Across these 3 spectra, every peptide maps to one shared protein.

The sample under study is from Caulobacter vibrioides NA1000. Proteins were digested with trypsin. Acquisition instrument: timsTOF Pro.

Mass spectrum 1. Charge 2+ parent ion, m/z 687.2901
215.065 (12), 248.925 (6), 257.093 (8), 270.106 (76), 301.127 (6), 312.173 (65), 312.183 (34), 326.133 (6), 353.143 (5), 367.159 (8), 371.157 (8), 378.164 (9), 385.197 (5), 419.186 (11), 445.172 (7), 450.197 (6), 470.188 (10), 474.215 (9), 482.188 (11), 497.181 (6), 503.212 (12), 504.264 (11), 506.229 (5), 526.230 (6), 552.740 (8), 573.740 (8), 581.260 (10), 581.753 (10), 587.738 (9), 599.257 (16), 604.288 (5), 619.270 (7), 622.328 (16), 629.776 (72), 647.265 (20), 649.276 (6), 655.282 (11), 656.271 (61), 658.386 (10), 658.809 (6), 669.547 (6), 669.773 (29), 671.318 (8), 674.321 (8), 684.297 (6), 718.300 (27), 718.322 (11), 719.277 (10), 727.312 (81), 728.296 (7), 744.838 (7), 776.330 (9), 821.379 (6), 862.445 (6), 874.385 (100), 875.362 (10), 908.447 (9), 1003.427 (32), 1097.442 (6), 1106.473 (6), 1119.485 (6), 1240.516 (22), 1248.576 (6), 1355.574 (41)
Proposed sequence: N(deam)PGTEFAGGDDHR (high, 99%)
Explained peaks: 270.106 = b3 | 312.173 = y2 | 353.143 = b4-18 | 371.157 = b4 | 378.164 = int. TEF | 482.188 = b5-18 | 552.740 = y10^2+ | 581.260 = y11^2+ | 599.257 = y5 | 619.270 = a6 | 629.776 = y12^2+ | 647.265 = b6 | 656.271 = y6 | 718.300 = b7 | 727.312 = y7 | 874.385 = y8 | 1003.427 = y9 | 1240.516 = y12-18

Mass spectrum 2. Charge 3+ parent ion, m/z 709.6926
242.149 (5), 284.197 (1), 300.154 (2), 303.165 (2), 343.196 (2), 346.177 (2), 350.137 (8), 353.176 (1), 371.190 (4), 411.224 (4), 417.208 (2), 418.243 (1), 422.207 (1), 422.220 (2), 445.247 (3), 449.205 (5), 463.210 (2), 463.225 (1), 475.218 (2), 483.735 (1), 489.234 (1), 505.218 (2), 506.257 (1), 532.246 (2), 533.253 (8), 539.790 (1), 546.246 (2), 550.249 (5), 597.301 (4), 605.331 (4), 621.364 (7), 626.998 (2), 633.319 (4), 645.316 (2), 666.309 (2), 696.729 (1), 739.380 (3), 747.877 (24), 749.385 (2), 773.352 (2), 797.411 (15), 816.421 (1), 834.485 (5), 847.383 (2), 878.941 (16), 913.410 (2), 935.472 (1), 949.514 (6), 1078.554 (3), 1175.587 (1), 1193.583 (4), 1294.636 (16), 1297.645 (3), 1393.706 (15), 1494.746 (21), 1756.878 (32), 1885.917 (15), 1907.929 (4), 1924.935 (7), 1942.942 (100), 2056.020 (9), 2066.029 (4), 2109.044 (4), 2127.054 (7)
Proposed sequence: ALGEYVTVTDEDGRPLTYK (high, 99%)
Explained peaks: 242.149 = b3 | 300.154 = int. LGE | 343.196 = a4 | 350.137 = int. GEY | 371.190 = b4 | 411.224 = y3 | 449.205 = int. GEYV | 539.790 = y9^2+ | 597.301 = y10^2+ | 605.331 = a6 | 621.364 = y5 | 633.319 = b6 | 747.877 = y13^2+ | 797.411 = y14^2+ | 834.485 = y7 | 878.941 = y15^2+ | 949.514 = y8 | 1078.554 = y9 | 1175.587 = y10-18 | 1193.583 = y10 | 1294.636 = y11 | 1393.706 = y12 | 1494.746 = y13 | 1756.878 = y15 | 1885.917 = y16 | 1924.935 = y17-18 | 1942.942 = y17 | 2056.020 = y18 | 2127.054 = precursor

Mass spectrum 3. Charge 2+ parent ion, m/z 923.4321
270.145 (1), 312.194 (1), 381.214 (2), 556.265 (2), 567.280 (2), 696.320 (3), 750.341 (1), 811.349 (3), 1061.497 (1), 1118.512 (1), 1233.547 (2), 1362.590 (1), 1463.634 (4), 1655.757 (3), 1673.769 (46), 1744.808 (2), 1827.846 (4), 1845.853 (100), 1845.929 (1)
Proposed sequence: TAPLTEDGHIDEGEYAK (high, 99%)
Explained peaks: 270.145 = b3 | 312.194 = int. PLT | 381.214 = y3 | 556.265 = int. PLTED | 567.280 = y5 | 696.320 = y6 | 811.349 = y7 | 1061.497 = y9 | 1118.512 = y10 | 1233.547 = y11 | 1362.590 = y12 | 1463.634 = y13 | 1655.757 = y15-18 | 1673.769 = y15 | 1744.808 = y16 | 1845.853 = precursor

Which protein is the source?
Uncharacterized protein (CCNA_01520, A0A0H3C9L7).

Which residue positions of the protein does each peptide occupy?
NPGTEFAGGDDHR (13-25), TAPLTEDGHIDEGEYAK (30-46), ALGEYVTVTDEDGRPLTYK (98-116).

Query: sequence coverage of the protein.
Covered residues: 49/124 (40%).